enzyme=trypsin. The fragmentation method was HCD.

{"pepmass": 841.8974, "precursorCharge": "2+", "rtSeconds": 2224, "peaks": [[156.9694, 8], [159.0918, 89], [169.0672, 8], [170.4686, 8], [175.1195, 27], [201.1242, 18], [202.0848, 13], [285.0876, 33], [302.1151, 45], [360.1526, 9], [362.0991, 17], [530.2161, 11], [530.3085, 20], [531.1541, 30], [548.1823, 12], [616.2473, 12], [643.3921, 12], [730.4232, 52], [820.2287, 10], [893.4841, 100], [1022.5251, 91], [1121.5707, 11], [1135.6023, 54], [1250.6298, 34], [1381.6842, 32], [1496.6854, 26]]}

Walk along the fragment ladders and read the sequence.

Precursor record: m/z 841.8974 | charge 2+ | neutral mass 1681.780 Da.

The y-ion series, read from the C-terminus, with a start of 19.018 (water plus a proton):
y1 175.1195: +156.1017 = R
y 530.3085: +355.1890 = an unresolved gap
y 643.3921: +113.0836 = L/I
y 730.4232: +87.0311 = S
y 893.4841: +163.0609 = Y
y 1022.5251: +129.0410 = E
y 1135.6023: +113.0772 = L/I
y 1250.6298: +115.0275 = D
y 1381.6842: +131.0544 = M
Delta mass, final y ion to intact peptide (MH+): 301.10 = a gap, perhaps D + W

b series read N-terminus first; origin at a proton (1.007):
b2 302.1151: +301.1078 = a gap, perhaps D + W
b4 548.1823: +246.0672 = a gap, perhaps D + M

The steps fix [301.1078 Da]MDLEYSL[355.1890 Da]R, where a mass stands for residues that they leave open. Mass does not tell L from I, so L stands for either.

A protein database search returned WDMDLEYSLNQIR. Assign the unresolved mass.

301.1078 = WD (calculated 301.106)
355.1890 = NQI (calculated 355.186)
Whole peptide: calculated 1681.777 Da, measured 1681.780.

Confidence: 99%
Matched peaks:
- imm W, 159.0918
- y1, 175.1195
- int SL, 201.1242
- b2, 302.1151
- y4, 530.3085
- b4, 548.1823
- y5, 643.3921
- y6, 730.4232
- y7, 893.4841
- y8, 1022.5251
- y9, 1135.6023
- y10, 1250.6298
- y11, 1381.6842
- y12, 1496.6854